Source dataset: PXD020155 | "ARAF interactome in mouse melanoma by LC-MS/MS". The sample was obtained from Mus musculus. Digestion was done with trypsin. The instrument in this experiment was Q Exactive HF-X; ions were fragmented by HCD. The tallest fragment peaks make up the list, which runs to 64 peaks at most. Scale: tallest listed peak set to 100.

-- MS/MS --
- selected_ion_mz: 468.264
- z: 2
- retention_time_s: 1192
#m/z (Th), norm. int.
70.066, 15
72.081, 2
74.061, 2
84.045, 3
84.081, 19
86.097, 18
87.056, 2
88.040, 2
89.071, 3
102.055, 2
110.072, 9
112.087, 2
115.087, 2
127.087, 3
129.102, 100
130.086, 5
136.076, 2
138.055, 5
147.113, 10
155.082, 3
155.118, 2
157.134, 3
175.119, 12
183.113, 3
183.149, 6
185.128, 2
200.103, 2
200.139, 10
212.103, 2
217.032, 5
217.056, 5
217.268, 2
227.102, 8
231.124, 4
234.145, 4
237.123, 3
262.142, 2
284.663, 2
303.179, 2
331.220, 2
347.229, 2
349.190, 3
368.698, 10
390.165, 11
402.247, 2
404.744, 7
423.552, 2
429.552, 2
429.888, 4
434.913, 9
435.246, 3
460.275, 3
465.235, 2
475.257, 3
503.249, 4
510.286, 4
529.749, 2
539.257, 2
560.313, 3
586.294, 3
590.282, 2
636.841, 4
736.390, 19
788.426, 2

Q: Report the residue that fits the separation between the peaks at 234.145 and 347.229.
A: With a residue mass of 113.084, leucine or isoleucine (L/I) matches the gap of 113.084.

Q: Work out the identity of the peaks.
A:
- 147.113: y1 +K
- 234.145: y2 +S
- 347.229: y3 +I
- 736.390: y6 +PEY
- 368.698: y6(2+)
- 200.139: b2 +AK
- 129.102: y1-H2O
- 130.086: y1-NH3
- 183.113: b2-NH3
- 390.165: int(PEY)
- 503.249: int(PEYI)
- 590.282: int(PEYIS)
- 70.066: Imm-P
- 84.045: Imm-E-H2O
- 84.081: Imm-K-NH3
- 86.097: Imm-L/I
- 102.055: Imm-E
- 136.076: Imm-Y

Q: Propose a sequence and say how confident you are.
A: AKPEYISK
Match confidence: high

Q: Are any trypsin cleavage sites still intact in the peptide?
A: Zero.

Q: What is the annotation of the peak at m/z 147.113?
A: What appears at m/z 147.113 is y1, namely the last residue (K), charge 1+.

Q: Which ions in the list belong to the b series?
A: b2.

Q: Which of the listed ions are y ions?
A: y1, y2, y3 and y6.